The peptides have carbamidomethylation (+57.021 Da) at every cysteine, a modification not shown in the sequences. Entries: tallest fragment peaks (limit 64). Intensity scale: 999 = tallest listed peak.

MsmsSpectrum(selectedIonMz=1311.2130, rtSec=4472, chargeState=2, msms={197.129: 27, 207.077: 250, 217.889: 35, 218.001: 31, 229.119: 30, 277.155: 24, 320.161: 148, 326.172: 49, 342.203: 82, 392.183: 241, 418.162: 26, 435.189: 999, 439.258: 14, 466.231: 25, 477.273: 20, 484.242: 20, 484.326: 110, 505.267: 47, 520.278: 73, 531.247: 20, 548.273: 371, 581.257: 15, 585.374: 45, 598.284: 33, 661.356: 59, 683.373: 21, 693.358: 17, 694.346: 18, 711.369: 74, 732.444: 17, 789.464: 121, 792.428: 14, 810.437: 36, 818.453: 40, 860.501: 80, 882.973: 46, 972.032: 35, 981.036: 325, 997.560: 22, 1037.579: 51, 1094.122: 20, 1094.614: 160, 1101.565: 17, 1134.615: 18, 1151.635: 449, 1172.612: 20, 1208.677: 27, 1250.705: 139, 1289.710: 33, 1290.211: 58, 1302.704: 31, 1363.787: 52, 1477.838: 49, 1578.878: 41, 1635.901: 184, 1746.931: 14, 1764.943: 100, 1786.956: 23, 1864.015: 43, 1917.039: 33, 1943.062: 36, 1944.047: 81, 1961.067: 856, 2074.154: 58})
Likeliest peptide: [+43.0058]-YLDLLPVEGTNLVGPHAGFTPLVR [90%]
Mods: carbamylation on the N-terminus | Elemental formula: C121H189N31O34 | Theoretical neutral mass: 2620.4013 Da | Error: +3.9 ppm | Share of listed intensity explained: 86% | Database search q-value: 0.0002 | Protein match: Threonine synthase (thrC, A0A0S4KW21) | Observed mass: 2620.411 Da
Fragment matches: 484.326: y_4, 585.374: y_5, 732.444: y_6, 789.464: y_7, 860.501: y_8, 997.560: y_9, 1094.614: y_10, 1151.635: y_11, 1250.705: y_12, 1363.787: y_13, 1477.838: y_14, 1578.878: y_15, 1635.901: y_16, 818.453: y_16^2, 1764.943: y_17, 882.973: y_17^2, 1864.015: y_18, 1961.067: y_19, 981.036: y_19^2, 2074.154: y_20, 1037.579: y_20^2, 1094.122: y_21^2, 207.077: b_1, 320.161: b_2, 435.189: b_3, 548.273: b_4, 661.356: b_5, 1134.615: y_11-17, 1746.931: y_17-18, 1943.062: y_19-18, 1944.047: y_19-17, 972.032: y_19-18^2, 520.278: a_4, 1302.704: precursor-17^2, 197.129: int PV, 229.119: int LD, 326.172: int PVE, 342.203: int LDL, 439.258: int DLLP, 484.242: int PVEGT, 598.284: int PVEGTN

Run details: Taxonomy: Candidatus Nitrospira inopinata. Proteins were cut into peptides with trypsin. Fragment spectra were generated by HCD and measured on Q Exactive HF.